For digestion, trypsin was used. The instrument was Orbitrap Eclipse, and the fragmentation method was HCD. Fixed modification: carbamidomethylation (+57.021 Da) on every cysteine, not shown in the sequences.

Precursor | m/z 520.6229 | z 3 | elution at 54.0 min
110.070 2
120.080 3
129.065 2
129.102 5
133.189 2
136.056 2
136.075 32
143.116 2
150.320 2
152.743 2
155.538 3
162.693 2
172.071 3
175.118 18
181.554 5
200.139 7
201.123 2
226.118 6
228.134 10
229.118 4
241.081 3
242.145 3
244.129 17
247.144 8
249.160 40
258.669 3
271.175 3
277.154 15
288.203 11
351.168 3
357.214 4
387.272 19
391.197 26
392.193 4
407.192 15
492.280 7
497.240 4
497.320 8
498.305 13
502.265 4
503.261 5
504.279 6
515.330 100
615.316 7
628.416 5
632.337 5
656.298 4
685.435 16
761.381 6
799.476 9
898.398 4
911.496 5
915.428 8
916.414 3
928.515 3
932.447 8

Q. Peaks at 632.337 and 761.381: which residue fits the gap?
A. The two peaks differ by 129.044; this matches glutamate (E), residue mass 129.043.

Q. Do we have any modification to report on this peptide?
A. No.

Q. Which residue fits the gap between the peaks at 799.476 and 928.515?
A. A difference of 129.039 is observed; it matches glutamate (E), residue mass 129.043.

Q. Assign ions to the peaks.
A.
515.330 y4
249.160 a2
136.075 imm Y
391.197 b3
387.272 y3
175.118 y1
685.435 y6
277.154 b2
498.305 y4-NH3
288.203 y2
228.134 int(LN)
799.476 y7
497.320 y4-H2O
915.428 b8-NH3
932.447 b8
200.139 int(LN-CO)
615.316 b5-NH3
504.279 b4
761.381 b6
632.337 b5
628.416 y5
911.496 y8-NH3
271.175 y2-NH3
928.515 y8
172.071 int(NG)

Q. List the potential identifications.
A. YLNLQENGIQVIR (prob. 99%)

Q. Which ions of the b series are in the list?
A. b2, b3, b4, b5, b6 and b8.

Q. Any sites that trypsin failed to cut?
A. The peptide contains none.

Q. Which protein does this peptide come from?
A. Leucine-rich repeat-containing protein 4B (LRRC4B, Q9NT99), residues 90 to 102.